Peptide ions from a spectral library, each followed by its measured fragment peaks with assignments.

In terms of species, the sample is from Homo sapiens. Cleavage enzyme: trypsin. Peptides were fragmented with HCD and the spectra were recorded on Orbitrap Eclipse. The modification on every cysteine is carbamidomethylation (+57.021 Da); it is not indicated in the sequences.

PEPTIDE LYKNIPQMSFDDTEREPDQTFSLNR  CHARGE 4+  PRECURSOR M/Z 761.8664
• 110.0708 : 12
• 120.0805 : 19 (Imm-F)
• 129.1019 : 46
• 136.0753 : 31 (Imm-Y)
• 175.1185 : 16 (y1)
• 183.1492 : 8
• 201.1248 : 10 (internal SL)
• 207.1123 : 9
• 226.1192 : 23 (internal PQ)
• 249.1599 : 24 (a2)
• 357.1592 : 9 (internal PQM)
• 429.2495 : 10 (b7²⁺)
• 482.2385 : 8 (y8-NH3²⁺)
• 489.2798 : 16 (y4)
• 519.2974 : 17 (b4)
• 531.2814 : 10
• 632.3770 : 35 (b5)
• 636.3480 : 13 (y5)
• 659.3489 : 12
• 666.6870 : 10
• 681.8433 : 8 (y11²⁺)
• 744.3991 : 10
• 752.6448 : 14
• 756.8923 : 13
• 757.1462 : 28
• 757.3954 : 30
• 757.6331 : 8
• 796.8893 : 40 (y13²⁺)
• 805.0341 : 25 (y20³⁺)
• 829.4614 : 17
• 830.4525 : 18
• 848.4326 : 10 (y7-NH3)
• 854.4049 : 32 (y14²⁺)
• 854.9050 : 45 (y14²⁺ iso1)
• 857.4919 : 19 (b7)
• 865.4554 : 23 (y7)
• 866.4422 : 19
• 876.4630 : 10
• 881.4418 : 8
• 883.9860 : 36
• 903.4044 : 15 (y15-NH3²⁺)
• 911.9163 : 100 (y15²⁺)
• 921.4048 : 10
• 923.4291 : 13 (y23³⁺)
• 924.1199 : 11
• 924.4262 : 13
• 927.9687 : 9
• 939.1395 : 60
• 962.4622 : 11 (y8-H2O)
• 972.1633 : 22
• 972.4846 : 11
• 972.8429 : 9
• 977.4523 : 9
• 985.4550 : 59 (y16²⁺)
• 1028.9650 : 76 (y17²⁺)
• 1044.5481 : 12
• 1045.5446 : 14
• 1046.5190 : 11
• 1077.5468 : 11 (y9)
• 1094.4835 : 32 (y18²⁺)
• 1193.0920 : 12
• 1198.5256 : 10 (y20-NH3²⁺)
• 1207.0449 : 20 (y20²⁺)
• 1209.0663 : 11
Assignment confidence: high

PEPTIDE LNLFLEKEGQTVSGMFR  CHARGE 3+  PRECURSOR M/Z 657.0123
• 120.0802 : 16 (Imm-F)
• 120.8304 : 7
• 129.1020 : 36
• 136.0755 : 23
• 159.0916 : 18
• 159.5655 : 10
• 171.6840 : 9
• 172.0713 : 12
• 181.5284 : 26
• 183.1129 : 12
• 200.1394 : 17 (a2)
• 210.8551 : 10
• 211.1079 : 23 (b2-NH3)
• 228.1345 : 95 (b2)
• 233.1667 : 12 (internal LF-CO)
• 240.1361 : 17
• 261.1592 : 23 (internal LF)
• 261.2741 : 9
• 277.1571 : 12
• 296.1979 : 10
• 341.2198 : 31 (b3)
• 358.1898 : 23
• 443.2650 : 13
• 510.2504 : 22 (y4)
• 513.6973 : 11
• 541.5155 : 13
• 595.0193 : 17
• 597.2834 : 76 (y5)
• 597.6805 : 47
• 620.3094 : 27 (y11²⁺)
• 620.8207 : 16
• 652.3725 : 14
• 675.8270 : 14 (y12-H2O²⁺)
• 684.8339 : 26 (y12²⁺)
• 696.3439 : 26 (y6)
• 715.3781 : 48
• 741.3759 : 48 (y13²⁺)
• 797.4005 : 27 (y7)
• 805.9045 : 14 (y14-H2O²⁺)
• 806.4157 : 15
• 814.9149 : 47 (y14²⁺)
• 832.4836 : 20
• 871.4588 : 31 (y15²⁺)
• 871.9480 : 18
• 892.0192 : 32
• 892.5214 : 51
• 893.5044 : 15
• 896.0186 : 100
• 911.4988 : 34
• 960.0568 : 16
• 960.5756 : 16
• 982.4801 : 38 (y9)
• 1016.6399 : 15
• 1111.5278 : 34 (y10)
Assignment confidence: high